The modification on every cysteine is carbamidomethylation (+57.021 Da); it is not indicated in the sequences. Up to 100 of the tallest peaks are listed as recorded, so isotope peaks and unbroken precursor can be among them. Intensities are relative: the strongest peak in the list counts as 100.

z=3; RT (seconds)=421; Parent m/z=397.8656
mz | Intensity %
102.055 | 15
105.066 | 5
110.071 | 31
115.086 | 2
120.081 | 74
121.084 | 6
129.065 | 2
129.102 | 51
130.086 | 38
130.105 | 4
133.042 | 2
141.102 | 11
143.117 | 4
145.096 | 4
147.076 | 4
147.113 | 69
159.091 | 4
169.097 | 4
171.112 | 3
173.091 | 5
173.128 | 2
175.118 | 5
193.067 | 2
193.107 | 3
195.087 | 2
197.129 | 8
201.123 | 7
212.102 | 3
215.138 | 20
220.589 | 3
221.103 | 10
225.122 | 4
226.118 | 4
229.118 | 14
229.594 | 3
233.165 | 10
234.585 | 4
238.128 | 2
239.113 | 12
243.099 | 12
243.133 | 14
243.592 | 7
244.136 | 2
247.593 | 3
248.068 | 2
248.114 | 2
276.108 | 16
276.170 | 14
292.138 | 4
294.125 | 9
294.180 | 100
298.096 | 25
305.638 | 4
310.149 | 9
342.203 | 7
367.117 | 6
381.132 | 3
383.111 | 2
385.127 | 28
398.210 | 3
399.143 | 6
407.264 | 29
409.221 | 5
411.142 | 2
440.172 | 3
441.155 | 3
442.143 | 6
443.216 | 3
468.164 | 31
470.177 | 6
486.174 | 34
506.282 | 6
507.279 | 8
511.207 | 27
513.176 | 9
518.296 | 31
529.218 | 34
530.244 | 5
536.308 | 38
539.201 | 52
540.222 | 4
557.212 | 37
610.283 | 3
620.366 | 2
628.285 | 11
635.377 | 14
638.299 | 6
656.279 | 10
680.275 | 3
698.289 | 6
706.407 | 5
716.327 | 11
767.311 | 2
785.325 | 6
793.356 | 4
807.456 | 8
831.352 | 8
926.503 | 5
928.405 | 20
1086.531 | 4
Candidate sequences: {"SCHTAVELFK": "firm"}
PTMs: only the fixed ones
Elemental formula: C52H82N14O16S
Calculated mass: 1190.5754 Da
Error: -0.4 ppm
Explained intensity: 78%
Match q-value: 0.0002
Neutral mass: 1190.575 Da
Order not fixed by the main ion series: S1-C2
Peak identities: y1+ 147.113 | y2+ 294.180 | y3+ 407.264 | y4+ 536.308 | y5+ 635.377 | y6+ 706.407 | y7+ 807.456 | b2+ 248.068 | b3+ 385.127 | b3++ 193.067 | b4+ 486.174 | b4++ 243.592 | b5+ 557.212 | b6+ 656.279 | b7+ 785.325 | y1-H2O+ 129.102 | y1-NH3+ 130.086 | y2-H2O+ 276.170 | y4-H2O+ 518.296 | y8-H2O+ 926.503 | y9-H2O+ 1086.531 | b3-H2O+ 367.117 | b4-H2O+ 468.164 | b4-H2O++ 234.585 | b5-H2O+ 539.201 | b7-H2O+ 767.311 | a5+ 529.218 | a6+ 628.285 | internal AV-CO 143.117 | internal TA-CO 145.096 | internal AV 171.112 | internal TA 173.091 | internal VE-CO 201.123 | internal EL-CO 215.138 | internal HT-H2O 221.103 | internal EL-H2O 225.122 | internal VE 229.118 | internal HT 239.113 | internal EL 243.133 | internal HTA-H2O 292.138 | internal CH 298.096 | internal HTA 310.149 | internal VEL 342.203 | internal CHT-H2O 381.132 | internal CHT 399.143 | internal HTAV 409.221 | internal CHTA 470.177 | imm. E 102.055 | imm. H 110.071 | imm. F 120.081 | imm. C(cam) 133.042 | imm. F M+1 121.084 | y1-H2O+ M+1 130.105 | internal EL M+1 244.136

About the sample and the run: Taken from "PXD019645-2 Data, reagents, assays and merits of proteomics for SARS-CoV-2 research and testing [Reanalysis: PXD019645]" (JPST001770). Digestion protease: trypsin. The experiment used Orbitrap Fusion Lumos as its mass spectrometer.